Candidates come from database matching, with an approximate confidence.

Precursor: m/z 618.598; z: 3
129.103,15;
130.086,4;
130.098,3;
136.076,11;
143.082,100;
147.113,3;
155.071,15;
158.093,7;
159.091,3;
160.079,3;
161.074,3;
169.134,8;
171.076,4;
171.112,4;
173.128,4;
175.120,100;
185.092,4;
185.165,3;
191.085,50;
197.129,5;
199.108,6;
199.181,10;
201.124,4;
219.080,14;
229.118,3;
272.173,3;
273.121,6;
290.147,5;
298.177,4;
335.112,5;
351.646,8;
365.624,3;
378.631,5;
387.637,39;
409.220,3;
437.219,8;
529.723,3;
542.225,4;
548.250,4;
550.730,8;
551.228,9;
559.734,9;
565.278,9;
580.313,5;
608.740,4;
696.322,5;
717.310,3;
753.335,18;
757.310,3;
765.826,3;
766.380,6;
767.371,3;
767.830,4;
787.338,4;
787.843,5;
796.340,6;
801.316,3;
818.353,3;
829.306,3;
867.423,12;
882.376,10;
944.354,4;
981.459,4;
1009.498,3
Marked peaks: y1 +R (175.120); y2 +D (290.147); y3 +F (437.219); y4 +Q (565.278); y5 +M (696.322); y6 +G (753.335); y7 +E (882.376); y8 +V (981.459); y12++ (717.310); y13++ +T (767.830); y14++ +T (818.353); b2 +SM (219.080); y1-NH3 (158.093); y2-NH3 (273.121); y4-NH3 (548.250); y10-NH3++ (608.740); a2 (191.085); int(SL-CO) (173.128); int(SL) (201.124); int(VE) (229.118)
Peptide: SMTTSLDVVEGMQFDR, carrying a calcium ion in place of two protons (+37.947 Da) at an undetermined site
Conf.: good
Alternatives: none close
From protein: Chaperonin GroEL (groEL, A0A0K2G9S5)
Neutral mass: 1852.772 Da

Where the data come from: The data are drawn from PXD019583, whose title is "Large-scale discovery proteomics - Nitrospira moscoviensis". The sample was obtained from Nitrospira moscoviensis. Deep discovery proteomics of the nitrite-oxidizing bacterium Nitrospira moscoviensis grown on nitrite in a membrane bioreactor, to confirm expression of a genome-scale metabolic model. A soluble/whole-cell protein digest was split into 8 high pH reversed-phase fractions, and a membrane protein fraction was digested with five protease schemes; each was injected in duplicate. Recorded for this sample: strain: M-1; genome: NZ_CP011801.1; material: cells; medium: NOB mineral salts medium with nitrite; setting: membrane bioreactor, steady state; extract: membrane protein fraction (DDM solubilised). Proteins were subjected to digestion with trypsin. Acquired on Q Exactive.